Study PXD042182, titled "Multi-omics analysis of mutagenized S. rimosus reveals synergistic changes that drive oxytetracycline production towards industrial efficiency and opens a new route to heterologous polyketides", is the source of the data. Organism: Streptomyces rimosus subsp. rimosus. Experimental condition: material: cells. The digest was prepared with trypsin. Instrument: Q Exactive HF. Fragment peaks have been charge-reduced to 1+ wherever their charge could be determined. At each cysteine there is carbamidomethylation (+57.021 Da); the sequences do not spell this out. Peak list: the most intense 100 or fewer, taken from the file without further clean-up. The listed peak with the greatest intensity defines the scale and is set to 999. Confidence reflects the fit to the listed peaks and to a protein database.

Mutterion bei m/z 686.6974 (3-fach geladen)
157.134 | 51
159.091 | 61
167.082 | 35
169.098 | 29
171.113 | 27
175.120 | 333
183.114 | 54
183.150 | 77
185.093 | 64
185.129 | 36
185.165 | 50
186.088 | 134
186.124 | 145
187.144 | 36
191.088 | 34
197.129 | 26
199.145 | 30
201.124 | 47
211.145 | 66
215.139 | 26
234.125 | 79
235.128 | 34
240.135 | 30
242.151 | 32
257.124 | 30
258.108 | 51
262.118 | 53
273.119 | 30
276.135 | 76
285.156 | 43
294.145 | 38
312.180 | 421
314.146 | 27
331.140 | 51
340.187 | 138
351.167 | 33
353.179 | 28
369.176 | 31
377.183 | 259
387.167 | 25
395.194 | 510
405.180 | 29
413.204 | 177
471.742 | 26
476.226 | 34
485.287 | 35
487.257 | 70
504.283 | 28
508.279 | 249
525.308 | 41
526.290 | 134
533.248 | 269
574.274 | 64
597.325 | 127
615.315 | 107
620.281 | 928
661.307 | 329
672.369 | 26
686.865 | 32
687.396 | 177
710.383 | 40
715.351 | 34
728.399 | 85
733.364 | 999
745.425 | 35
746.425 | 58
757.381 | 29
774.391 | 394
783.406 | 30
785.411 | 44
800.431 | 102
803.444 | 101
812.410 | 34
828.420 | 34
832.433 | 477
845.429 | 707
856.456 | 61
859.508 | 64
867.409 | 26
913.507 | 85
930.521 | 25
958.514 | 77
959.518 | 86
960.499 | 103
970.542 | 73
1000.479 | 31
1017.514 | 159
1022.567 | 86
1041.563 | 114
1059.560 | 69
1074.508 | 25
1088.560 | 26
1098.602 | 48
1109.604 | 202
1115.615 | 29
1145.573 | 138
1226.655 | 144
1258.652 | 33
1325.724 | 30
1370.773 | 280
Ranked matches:
* GKPLEFQLGAGQVISGWDR | 99%
Molecular formula: C93H144N26O27; Calculated mass: 2057.0694 Da; Precursor mass error: +0.5 ppm; Matched intensity: 51%; Backbone bonds with an ion: 14 of 18; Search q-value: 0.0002; Observed mass: 2057.070 Da
Fragment matches:
733.364,y6
620.281,y5
832.433,y7
175.120,y1
533.248,y4
508.279,b5-NH3
1017.514,y9
186.124,b2
1226.655,b12
340.187,internal PLE
1145.573,y11
186.088,internal GQ
615.315,internal PLEFQ
960.499,y8
800.431,b7
728.399,internal PLEFQL
913.507,b8
183.150,internal PL-CO
276.135,internal FQ
970.542,b9
487.257,internal PLEF
211.145,internal PL
159.091,immonium W
183.114,internal IS-H2O
331.140,internal SGW
1098.602,b11
201.124,internal IS
285.156,internal GQV
525.308,b5
715.351,y6-H2O
476.226,y3
1258.652,y12
242.151,internal QL
1000.479,y9-NH3
257.124,internal AGQ
273.119,y2-NH3
1325.724,b13
783.406,b7-NH3
405.180,internal EFQ
169.098,b2-NH3
171.113,internal LG
314.146,internal GAGQ
1088.560,y10
471.742,y8-H2O^2+
672.369,b6
387.167,internal EFQ-H2O